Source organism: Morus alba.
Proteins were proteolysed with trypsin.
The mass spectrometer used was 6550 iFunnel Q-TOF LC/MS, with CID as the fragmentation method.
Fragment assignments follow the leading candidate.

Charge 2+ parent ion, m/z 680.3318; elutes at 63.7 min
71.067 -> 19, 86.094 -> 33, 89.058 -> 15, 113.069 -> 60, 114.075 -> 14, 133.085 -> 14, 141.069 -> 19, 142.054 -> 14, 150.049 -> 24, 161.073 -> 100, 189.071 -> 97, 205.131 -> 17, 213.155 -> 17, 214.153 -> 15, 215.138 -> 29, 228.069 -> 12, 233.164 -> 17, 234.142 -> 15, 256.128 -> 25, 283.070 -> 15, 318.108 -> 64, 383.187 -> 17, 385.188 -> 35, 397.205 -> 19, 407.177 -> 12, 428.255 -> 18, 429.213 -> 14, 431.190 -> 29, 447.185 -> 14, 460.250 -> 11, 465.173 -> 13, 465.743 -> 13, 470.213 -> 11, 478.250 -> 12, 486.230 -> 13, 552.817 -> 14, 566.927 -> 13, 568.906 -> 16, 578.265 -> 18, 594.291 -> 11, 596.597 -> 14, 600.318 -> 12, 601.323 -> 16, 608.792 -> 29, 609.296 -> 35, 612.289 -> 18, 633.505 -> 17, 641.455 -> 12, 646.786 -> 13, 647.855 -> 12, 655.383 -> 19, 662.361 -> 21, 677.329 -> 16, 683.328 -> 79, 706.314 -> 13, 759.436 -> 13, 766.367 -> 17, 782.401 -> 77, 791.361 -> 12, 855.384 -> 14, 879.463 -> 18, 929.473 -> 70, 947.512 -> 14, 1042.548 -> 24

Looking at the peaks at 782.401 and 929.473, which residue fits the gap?
The spacing of 147.072 matches phenylalanine (F), whose residue mass is 147.068.

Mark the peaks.
234.142 → y2
397.205 → y3
612.289 → y5
683.328 → y6
782.401 → y7
929.473 → y8
1042.548 → y9
189.071 → b2
318.108 → b3
431.190 → b4
578.265 → b5
677.329 → b6
594.291 → y5-18
383.187 → y7-17^2
161.073 → a2
86.094 → immonium L/I

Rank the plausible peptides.
GMELFVAQSYSK (very strong, 99%)

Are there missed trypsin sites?
The peptide contains none.

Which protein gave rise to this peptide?
Aspartate aminotransferase (L484_014455, W9QJN2, Morus notabilis), residues 316 to 327.

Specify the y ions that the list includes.
y2, y3, y5, y6, y7, y8 and y9.

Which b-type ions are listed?
b2, b3, b4, b5 and b6.